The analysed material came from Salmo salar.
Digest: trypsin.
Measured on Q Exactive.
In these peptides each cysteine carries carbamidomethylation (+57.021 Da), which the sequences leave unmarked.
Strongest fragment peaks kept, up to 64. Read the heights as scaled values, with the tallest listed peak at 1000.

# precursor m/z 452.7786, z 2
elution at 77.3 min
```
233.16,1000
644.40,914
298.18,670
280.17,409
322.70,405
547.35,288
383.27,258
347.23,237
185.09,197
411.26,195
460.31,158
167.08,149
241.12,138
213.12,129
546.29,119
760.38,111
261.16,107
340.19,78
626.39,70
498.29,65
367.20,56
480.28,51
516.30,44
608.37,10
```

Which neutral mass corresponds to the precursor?
Evaluating 2 × (m/z − 1.00728) gives 903.543 Da.

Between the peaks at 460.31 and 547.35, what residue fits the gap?
It works out to 87.04, which fits serine (S) (residue mass 87.03).

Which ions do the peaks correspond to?
a2 233.16 | y6 644.40 | PSL internal 298.18 | PSL-H2O internal 280.17 | y6++ 322.70 | y5 547.35 | y3 347.23 | PS internal 185.09 | PSLI internal 411.26 | y4 460.31 | PS-H2O internal 167.08 | b2 261.16 | y6-H2O 626.39 | PSLIS internal 498.29

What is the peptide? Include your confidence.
{"LFPSLISK": "confident, 99%"}

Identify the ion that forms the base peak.
m/z: 233.16 | Ion: a2 | Description: the first 2 residues (LF), charge 1+, minus CO

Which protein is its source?
Multiple inositol polyphosphate phosphatase 1 (LOC106577007, A0A1S3N460), residues 151 to 158.

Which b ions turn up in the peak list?
b2.